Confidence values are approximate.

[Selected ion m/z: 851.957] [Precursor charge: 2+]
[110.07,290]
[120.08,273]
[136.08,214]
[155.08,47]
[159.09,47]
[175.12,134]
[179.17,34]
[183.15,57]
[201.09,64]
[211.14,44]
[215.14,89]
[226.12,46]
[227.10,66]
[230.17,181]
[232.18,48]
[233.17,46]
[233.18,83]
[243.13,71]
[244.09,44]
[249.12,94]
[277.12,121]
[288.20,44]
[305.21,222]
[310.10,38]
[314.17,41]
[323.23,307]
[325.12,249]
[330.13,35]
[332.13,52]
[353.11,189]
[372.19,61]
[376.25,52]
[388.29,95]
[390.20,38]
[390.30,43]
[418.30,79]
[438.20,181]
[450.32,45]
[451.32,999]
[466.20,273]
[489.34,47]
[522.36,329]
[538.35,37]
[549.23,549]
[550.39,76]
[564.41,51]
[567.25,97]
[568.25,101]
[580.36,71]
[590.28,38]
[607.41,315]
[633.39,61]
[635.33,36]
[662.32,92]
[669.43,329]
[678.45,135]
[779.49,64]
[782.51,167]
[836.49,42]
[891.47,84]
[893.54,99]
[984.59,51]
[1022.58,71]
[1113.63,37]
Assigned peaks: immonium F = 120.08, a2 = 249.12, b2 = 277.12, intact tag = 305.21, int(IEA) = 314.17, int(EAE) = 330.13, int(AEM) = 332.13, b3-H2O = 372.19, b3 = 390.20, y1 = 451.32, y2 = 522.36, b5 = 590.28, y3 = 669.43, y4 = 782.51, y6 = 984.59, y7 = 1113.63
ID: EFIEAEMALFAK[+304.2071] 99%
Formula: C73[13C]7H124N14[15N]2O22S | Calculated monoisotopic mass: 1701.8972 Da | Matched intensity: 36% | Bond coverage: 8 of 11 | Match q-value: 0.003 | From protein: NAD(P) transhydrogenase, mitochondrial (LOC103052898, A0A9F2NHG5) | Residues: 291-302 | Precursor neutral mass: 1701.899 Da | Residues whose order the peaks leave open: E1-F2, E4-A5, M7-A8

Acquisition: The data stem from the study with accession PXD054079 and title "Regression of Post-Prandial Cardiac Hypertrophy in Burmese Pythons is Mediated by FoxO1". The sample analysed here came from Python bivittatus. Enzyme: trypsin. These spectra were measured on Q Exactive HF-X. Fragments with a clear isotope pattern were recalculated as singly charged ions.